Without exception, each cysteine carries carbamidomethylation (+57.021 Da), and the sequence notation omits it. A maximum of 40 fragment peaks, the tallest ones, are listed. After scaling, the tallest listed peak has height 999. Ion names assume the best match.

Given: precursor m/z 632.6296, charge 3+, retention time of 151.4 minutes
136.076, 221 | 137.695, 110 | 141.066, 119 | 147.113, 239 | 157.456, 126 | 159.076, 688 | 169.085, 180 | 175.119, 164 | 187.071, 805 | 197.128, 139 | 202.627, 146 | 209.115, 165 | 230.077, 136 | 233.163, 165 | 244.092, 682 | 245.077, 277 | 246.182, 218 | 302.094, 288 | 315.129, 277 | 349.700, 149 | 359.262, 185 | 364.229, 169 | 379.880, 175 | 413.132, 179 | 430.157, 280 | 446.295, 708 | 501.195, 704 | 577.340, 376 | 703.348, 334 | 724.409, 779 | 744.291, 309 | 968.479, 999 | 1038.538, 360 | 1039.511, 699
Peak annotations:
| m/z | ion |
|---|---|
| 147.113 | y1 +K |
| 246.182 | y2 +V |
| 359.262 | y3 +L |
| 446.295 | y4 +S |
| 577.340 | y5 +M |
| 724.409 | y6 +F |
| 968.479 | y8 +DE |
| 1039.511 | y9 +A |
| 187.071 | b2 +DA |
| 302.094 | b3 +D |
| 430.157 | b4 +Q |
| 501.195 | b5 +A |
| 744.291 | b7 +DQ |
| 413.132 | b4-NH3 |
| 159.076 | a2 |
| 244.092 | internal-DQ |
| 245.077 | internal-DE |
| 315.129 | internal-ADQ |
Match: DADQADQIADEFMSLVK - very high, 99%
Formula: C80H126N20O31S; Precursor error: +2.7 ppm; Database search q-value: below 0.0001; From protein: Peroxisomal bifunctional enzyme (MEDL_8554, A0A8S3QAR5); Organism: Mytilus edulis; Order taken from the database: D1-A2, D6-Q7, D10-E11

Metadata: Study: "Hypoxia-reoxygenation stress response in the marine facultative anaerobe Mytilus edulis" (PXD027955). organism=Mytilus edulis. Conditions of this sample: material: digestive gland mitochondria; extract: phosphoprotein enrichment; treatment: hypoxia-reoxygenation (10 min anoxia, 15 min reoxygenation). The digestion used trypsin. The mass spectrometer used for acquisition was Q Exactive.